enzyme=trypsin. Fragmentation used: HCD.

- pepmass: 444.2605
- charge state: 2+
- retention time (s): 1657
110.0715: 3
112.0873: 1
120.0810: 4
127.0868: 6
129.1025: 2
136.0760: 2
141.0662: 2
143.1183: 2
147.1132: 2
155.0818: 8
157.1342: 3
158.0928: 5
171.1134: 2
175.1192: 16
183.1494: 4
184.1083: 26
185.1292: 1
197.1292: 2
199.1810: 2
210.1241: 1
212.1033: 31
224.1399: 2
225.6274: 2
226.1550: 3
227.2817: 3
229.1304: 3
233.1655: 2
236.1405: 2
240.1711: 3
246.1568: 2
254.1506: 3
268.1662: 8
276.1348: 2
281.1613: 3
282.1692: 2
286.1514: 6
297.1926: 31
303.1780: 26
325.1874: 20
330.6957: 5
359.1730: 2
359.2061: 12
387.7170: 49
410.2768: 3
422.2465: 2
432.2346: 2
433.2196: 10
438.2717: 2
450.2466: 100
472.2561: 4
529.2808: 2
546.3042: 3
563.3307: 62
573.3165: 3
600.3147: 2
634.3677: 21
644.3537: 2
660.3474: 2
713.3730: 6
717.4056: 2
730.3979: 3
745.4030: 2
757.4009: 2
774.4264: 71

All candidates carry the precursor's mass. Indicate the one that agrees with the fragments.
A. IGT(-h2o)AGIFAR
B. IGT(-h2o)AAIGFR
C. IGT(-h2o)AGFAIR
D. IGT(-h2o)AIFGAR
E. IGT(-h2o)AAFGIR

IGT(-h2o)AIFGAR, labeled D. b and y ions that find a matching peak: 12 for A, 11 for B, 13 for C, 16 for D and 12 for E.

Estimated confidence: good, 90%
Fragment ions: y4 450.2466, y8 774.4264, y5 563.3307, y8++ 387.7170, a4 297.1926, GT(-h2o)A internal 212.1033, y3 303.1780, y6 634.3677, b4 325.1874, y1 175.1192, y7++ 359.2061, y4-NH3 433.2196, T(-h2o)AI internal 268.1662, T(-h2o)A internal 155.0818, T(-h2o)A-CO internal 127.0868, y3-NH3 286.1514, y1-NH3 158.0928, immonium F 120.0810, y5-NH3 546.3042, a5 410.2768, a3 226.1550, AI-CO internal 157.1342, y2-NH3 229.1304, b3 254.1506, b2 171.1134, y2 246.1568, GT(-h2o) internal 141.0662, a2 143.1183, y8-NH3 757.4009, y4++ 225.6274, FGA internal 276.1348, y7 717.4056, y5++ 282.1692, b5 438.2717, y4-H2O 432.2346, b3-H2O 236.1405, AI internal 185.1292, immonium R-NH3 112.0873